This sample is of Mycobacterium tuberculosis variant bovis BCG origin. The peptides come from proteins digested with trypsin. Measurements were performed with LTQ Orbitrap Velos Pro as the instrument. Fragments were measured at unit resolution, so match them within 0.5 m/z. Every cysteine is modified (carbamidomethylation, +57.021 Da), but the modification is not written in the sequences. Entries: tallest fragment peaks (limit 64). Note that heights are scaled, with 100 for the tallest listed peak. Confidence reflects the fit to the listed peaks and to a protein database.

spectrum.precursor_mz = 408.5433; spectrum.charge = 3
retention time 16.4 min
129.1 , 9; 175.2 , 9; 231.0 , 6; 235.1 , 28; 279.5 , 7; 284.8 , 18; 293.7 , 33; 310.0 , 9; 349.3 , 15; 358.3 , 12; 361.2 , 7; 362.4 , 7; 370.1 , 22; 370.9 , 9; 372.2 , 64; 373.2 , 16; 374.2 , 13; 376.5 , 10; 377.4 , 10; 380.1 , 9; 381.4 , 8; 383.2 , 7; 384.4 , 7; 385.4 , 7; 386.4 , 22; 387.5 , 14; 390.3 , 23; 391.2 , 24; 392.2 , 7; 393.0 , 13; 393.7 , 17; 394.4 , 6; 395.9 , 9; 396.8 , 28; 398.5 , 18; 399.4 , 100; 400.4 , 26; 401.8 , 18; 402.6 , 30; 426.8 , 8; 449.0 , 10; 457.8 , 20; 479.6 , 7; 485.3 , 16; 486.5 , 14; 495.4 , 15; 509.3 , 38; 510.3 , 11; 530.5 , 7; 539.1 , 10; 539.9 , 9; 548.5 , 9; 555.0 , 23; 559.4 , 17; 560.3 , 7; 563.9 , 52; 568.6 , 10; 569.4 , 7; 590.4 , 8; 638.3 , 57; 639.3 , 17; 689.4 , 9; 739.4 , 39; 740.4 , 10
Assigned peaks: 509.3 is y4 | 638.3 is y5 | 739.4 is y6 | 370.1 is y6²⁺ | 426.8 is y7²⁺ | 495.4 is y8²⁺ | 563.9 is y9²⁺ | 235.1 is b2 | 372.2 is b3 | 485.3 is b4 | 293.7 is b5²⁺ | 358.3 is b6²⁺ | 393.7 is b7²⁺ | 457.8 is b8²⁺ | 129.1 is y1-H2O | 361.2 is y6-H2O²⁺ | 284.8 is b5-H2O²⁺ | 402.6 is precursor-H2O³⁺ | 373.2 is b3+i | 510.3 is y4+i | 639.3 is y5+i | 740.4 is y6+i
Suggested sequence: PHHITEAQYK
Probability correct: 99%
Chemical formula: C55H82N16O16
Monoisotopic mass: 1222.6095 Da
Precursor error: -1.1 ppm
Backbone bonds with an ion: 8 of 9
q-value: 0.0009
From protein: Imidazoleglycerol-phosphate dehydratase (hisB, P9WML9)
Organism: Mycobacterium tuberculosis
Precursor neutral mass: 1222.608 Da
Residues whose order the peaks leave open: Y9-K10